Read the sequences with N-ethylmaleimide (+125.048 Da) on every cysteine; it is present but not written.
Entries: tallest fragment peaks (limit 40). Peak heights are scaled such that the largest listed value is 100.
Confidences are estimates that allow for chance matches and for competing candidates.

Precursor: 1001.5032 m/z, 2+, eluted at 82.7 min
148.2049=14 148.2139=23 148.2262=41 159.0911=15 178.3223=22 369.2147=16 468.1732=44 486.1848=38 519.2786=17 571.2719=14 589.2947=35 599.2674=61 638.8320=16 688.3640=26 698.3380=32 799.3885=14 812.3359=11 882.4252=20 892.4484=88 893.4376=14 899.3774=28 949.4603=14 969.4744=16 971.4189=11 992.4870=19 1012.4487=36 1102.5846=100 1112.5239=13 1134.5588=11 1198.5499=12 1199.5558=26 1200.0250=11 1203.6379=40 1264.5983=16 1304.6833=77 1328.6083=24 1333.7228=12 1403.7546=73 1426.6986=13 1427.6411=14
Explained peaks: 1102.5846 is y10, 892.4484 is y8, 1304.6833 is y12, 1403.7546 is y13, 599.2674 is b6, 468.1732 is b5-H2O, 1203.6379 is y11, 486.1848 is b5, 698.3380 is b7, 882.4252 is b9-H2O, 519.2786 is y5, 369.2147 is PSAI internal, 571.2719 is a6, 799.3885 is b8
Possible identities:
* DDPSAIVTTPIPFEDGLSK	90%
Formula: C89H140N20O32
Mass error: -1.2 ppm
Share of listed intensity explained: 56%
Backbone bonds with an ion: 7 of 18
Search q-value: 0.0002
Neutral mass: 2000.992 Da
Order taken from the database: D1-A5, P10-I11, P12-E14, D15-K19

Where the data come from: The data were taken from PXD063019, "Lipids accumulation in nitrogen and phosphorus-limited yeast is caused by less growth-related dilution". Organisms in this study: Yarrowia lipolytica and Rhodotorula toruloides. Experimental condition: strain: IFO0880; material: cells; method: label-free data-dependent acquisition, Orbitrap Fusion Lumos. Proteolysis: trypsin. Fragmented by HCD.